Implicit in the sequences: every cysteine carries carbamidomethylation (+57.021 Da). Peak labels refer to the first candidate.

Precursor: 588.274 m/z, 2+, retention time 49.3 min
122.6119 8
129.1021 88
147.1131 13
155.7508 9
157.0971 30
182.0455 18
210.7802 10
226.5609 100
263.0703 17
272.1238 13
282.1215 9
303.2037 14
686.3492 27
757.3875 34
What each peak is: 129.1021 -> a2+; 147.1131 -> y1+; 157.0971 -> b2+; 263.0703 -> internal DM(+15.99); 272.1238 -> b3+; 303.2037 -> y3+; 686.3492 -> y6+; 757.3875 -> y7+
Peptide candidates:
#1 GVDM(+15.99)AGYYGVK	0.99
PTMs: oxidation on M4 | Molecular formula: C52H78N12O17S | Calculated monoisotopic mass: 1174.5329 Da | Intensity explained: 60% | Backbone bonds with an ion: 6 of 10 | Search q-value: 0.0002 | Source protein: Nucleoside-binding protein (SAMN02745226_00224, A0A1M7RVM2) | Position in protein: 279-289 | Protein's organism: Fervidobacterium gondwanense

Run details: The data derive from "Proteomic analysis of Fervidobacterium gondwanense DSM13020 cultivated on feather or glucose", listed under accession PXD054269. The specimen is from Fervidobacterium gondwanense DSM 13020. Proteins were proteolysed with trypsin. The instrument used was Orbitrap Exploris 480.